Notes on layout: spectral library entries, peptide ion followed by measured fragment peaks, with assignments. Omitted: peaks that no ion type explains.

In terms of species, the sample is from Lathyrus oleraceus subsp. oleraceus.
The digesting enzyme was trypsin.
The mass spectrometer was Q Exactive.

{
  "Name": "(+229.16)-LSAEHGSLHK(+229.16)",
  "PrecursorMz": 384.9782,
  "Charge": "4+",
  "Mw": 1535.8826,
  "peak_mz": [110.072, 195.088, 230.170, 249.098, 264.109, 267.109, 282.120, 315.259, 343.254, 376.275, 395.204, 402.291, 412.275, 430.286, 473.329, 501.323, 513.335, 602.371, 630.366, 713.456, 739.432, 749.413, 767.424, 770.472, 806.435, 824.446, 883.482, 893.467, 907.534, 911.477],
  "rel_int": [1.000, 0.099, 0.392, 0.033, 0.024, 0.028, 0.055, 0.058, 0.172, 0.542, 0.040, 0.055, 0.073, 0.316, 0.103, 0.212, 0.390, 0.116, 0.365, 0.024, 0.031, 0.053, 0.236, 0.090, 0.042, 0.158, 0.069, 0.113, 0.037, 0.085],
  "ion": ["Imm-H", "internal-HG", "whole tag", "internal-EH-H2O", "internal-HGS-H2O", "internal-EH", "internal-HGS", "a1", "b1", "y1", "internal-HGSL", "a2", "b2-H2O", "b2", "a3", "b3", "y2", "a4", "b4", "y4", "a5", "b5-H2O", "b5", "y5", "b6-H2O", "b6", "a7", "b7-H2O", "y6", "b7"]
}
Probability: 99%

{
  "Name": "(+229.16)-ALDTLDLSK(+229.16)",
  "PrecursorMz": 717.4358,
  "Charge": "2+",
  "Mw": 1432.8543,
  "peak_mz": [230.170, 273.212, 301.207, 376.275, 386.296, 414.291, 463.308, 529.318, 576.391, 630.367, 691.421, 858.477, 905.554],
  "rel_int": [1.000, 0.136, 0.197, 0.291, 0.046, 0.090, 0.232, 0.358, 0.275, 0.127, 0.079, 0.240, 0.045],
  "ion": ["whole tag", "a1", "b1", "y1", "a2", "b2", "y2", "b3", "y3", "b4", "y4", "b6", "y6"]
}
Probability: 99%

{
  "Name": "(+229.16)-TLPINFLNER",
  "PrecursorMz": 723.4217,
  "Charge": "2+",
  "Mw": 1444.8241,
  "peak_mz": [120.081, 175.119, 183.149, 211.144, 230.170, 262.119, 303.223, 325.187, 331.218, 375.203, 401.178, 416.307, 426.292, 444.302, 472.256, 541.353, 654.439, 678.356, 768.481, 775.373, 792.401, 887.555, 915.550, 985.512, 1002.537, 1115.621, 1445.827],
  "rel_int": [0.396, 0.487, 0.236, 0.175, 0.732, 0.114, 0.414, 0.428, 1.000, 0.122, 0.157, 0.239, 0.097, 0.816, 0.248, 0.205, 0.288, 0.118, 0.626, 0.119, 0.186, 0.154, 0.202, 0.125, 0.809, 0.225, 0.458],
  "ion": ["Imm-F", "y1", "internal-LP-CO", "internal-LP", "whole tag", "internal-NF", "a1", "internal-PIN", "b1", "internal-INF", "y3-NH3", "a2", "b2-H2O", "b2", "internal-PINF", "b3", "b4", "y5", "b5", "y6-NH3", "y6", "a6", "b6", "y8-NH3", "y8", "y9", "precursor"]
}
Probability: 99%

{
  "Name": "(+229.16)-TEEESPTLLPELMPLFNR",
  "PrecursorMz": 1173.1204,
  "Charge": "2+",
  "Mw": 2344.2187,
  "peak_mz": [120.081, 175.120, 183.149, 199.108, 211.144, 227.102, 230.170, 272.135, 303.223, 331.218, 340.186, 432.266, 460.261, 561.307, 589.303, 629.339, 646.367, 690.352, 718.345, 777.386, 805.378, 890.494, 1003.481, 1099.558, 1229.662, 1540.853],
  "rel_int": [0.206, 0.296, 0.170, 0.129, 0.261, 0.392, 0.702, 0.155, 0.188, 0.165, 0.467, 0.223, 0.408, 0.328, 0.681, 0.220, 0.323, 0.542, 1.000, 0.224, 0.699, 0.240, 0.271, 0.154, 0.446, 0.345],
  "ion": ["Imm-F", "y1", "internal-LP-CO", "internal-PT", "internal-LP", "internal-PE", "whole tag", "y2-NH3", "a1", "b1", "internal-LPE", "a2", "b2", "a3", "b3", "y5-NH3", "y5", "a4", "b4", "a5", "b5", "y7", "b7", "y9-NH3", "b9", "y13"]
}
Probability: 99%